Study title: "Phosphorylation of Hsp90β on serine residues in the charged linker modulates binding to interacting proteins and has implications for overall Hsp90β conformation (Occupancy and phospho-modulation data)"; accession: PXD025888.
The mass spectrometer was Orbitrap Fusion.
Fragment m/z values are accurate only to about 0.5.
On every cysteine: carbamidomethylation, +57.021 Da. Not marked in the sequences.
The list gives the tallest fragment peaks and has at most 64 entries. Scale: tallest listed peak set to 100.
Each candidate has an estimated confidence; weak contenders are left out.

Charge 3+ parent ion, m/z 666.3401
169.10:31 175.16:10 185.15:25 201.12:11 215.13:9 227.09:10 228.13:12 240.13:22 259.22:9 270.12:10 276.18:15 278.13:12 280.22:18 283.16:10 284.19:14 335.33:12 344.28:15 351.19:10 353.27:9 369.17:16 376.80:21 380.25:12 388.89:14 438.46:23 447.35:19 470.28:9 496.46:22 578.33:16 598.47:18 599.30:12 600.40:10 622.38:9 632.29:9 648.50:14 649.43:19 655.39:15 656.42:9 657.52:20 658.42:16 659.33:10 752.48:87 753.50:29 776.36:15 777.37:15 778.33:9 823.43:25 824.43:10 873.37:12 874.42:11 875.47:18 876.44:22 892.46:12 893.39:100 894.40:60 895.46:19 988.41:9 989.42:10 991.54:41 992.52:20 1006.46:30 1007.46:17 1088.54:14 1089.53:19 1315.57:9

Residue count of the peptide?
19 residues.

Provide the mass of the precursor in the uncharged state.
M = (m/z − 1.00728) × 3 = 1995.998 Da.

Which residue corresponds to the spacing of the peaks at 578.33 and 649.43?
The gap is 71.10, which matches alanine (A), residue mass 71.04.

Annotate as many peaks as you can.
270.12 y2 | 470.28 y4 | 598.47 y5 | 655.39 y6 | 752.48 y7 | 376.80 y7^2 | 823.43 y8 | 991.54 y10 | 496.46 y10^2 | 578.33 b5 | 649.43 b6 | 893.39 b8 | 447.35 b8^2 | 1006.46 b9 | 278.13 b2-17 | 632.29 b6-17 | 875.47 b8-18 | 876.44 y9-18 or b8-17 | 753.50 y7 13C | 824.43 y8 13C | 992.52 y10 13C | 1007.46 b9 13C

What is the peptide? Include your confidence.
QR(+10)PADAEDLPAAPGQSIDK(+8) (prob. 99%)